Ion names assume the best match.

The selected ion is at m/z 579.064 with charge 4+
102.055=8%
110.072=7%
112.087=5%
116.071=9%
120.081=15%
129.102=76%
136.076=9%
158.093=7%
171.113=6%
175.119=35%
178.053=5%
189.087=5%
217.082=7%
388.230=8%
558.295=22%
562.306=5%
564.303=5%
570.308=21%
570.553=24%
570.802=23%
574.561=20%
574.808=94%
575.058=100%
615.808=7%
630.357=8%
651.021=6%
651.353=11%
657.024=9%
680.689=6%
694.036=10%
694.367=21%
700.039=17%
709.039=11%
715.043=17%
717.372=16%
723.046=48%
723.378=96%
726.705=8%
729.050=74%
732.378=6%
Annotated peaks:
* 102.055 = imm(E)
* 112.087 = imm(R-NH3)
* 158.093 = y_1-NH3
* 175.119 = y_1
* 388.230 = y_3
* 558.295 = y_9++
* 574.561 = precursor-H2O++++
* 574.808 = precursor-NH3++++
* 575.058 = precursor-NH3++++ isotope
* 615.808 = y_10++
* 630.357 = y_5
* 657.024 = y_16+++
* 680.689 = b_17+++
* 700.039 = y_17+++
* 729.050 = y_18+++
Suggested sequence: KSELEARLRDREAELENVR
Match probability: 99%
Mods: none
Formula: C95H165N33O34
Calculated mass: 2312.2197 Da
Intensity explained: 47%
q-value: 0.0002

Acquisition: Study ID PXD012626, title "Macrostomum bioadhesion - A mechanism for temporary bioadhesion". Sample from Macrostomum lignano. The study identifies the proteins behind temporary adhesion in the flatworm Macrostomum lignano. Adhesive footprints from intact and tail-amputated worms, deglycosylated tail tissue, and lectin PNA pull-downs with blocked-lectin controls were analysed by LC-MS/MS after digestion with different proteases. The sample was digested using Lys-N. Fragmentation: HCD; instrument: Q Exactive.